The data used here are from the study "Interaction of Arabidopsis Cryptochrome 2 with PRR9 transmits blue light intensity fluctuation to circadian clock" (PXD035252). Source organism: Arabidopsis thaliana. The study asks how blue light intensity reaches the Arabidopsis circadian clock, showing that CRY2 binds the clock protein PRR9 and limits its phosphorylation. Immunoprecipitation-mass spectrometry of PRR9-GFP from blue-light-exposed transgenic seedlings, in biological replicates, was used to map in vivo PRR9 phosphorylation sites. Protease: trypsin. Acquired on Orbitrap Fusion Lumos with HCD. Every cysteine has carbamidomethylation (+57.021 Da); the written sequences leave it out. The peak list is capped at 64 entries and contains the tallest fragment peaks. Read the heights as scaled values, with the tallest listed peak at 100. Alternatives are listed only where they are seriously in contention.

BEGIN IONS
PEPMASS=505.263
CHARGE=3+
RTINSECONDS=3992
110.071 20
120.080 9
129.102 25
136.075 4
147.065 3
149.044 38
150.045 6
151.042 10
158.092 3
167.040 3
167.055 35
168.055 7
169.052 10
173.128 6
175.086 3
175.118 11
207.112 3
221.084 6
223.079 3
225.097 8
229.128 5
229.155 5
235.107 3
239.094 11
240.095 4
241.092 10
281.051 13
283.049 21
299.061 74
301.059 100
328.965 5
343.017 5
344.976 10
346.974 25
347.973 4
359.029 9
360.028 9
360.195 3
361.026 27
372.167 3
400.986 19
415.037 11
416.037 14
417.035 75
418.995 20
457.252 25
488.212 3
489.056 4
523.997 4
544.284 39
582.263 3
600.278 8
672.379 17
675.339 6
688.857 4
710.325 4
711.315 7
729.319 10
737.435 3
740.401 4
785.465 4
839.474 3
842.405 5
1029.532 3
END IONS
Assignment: HSFLDELKSPNAR [99%]
Matched intensity: 22%; Observed mass: 1512.767 Da
Peak annotations:
ion	m/z
imm. H	110.07
imm. F	120.08
y1-NH3	158.09
y1	175.12
b2	225.10
y4^2+	229.13
y3	360.20
b3	372.17
y4	457.25
y5	544.28
b5-H2O	582.26
b5	600.28
y6	672.38
y12^2+	688.86
b6-H2O	711.32
b6	729.32
y7	785.47
b7	842.41
y9	1029.53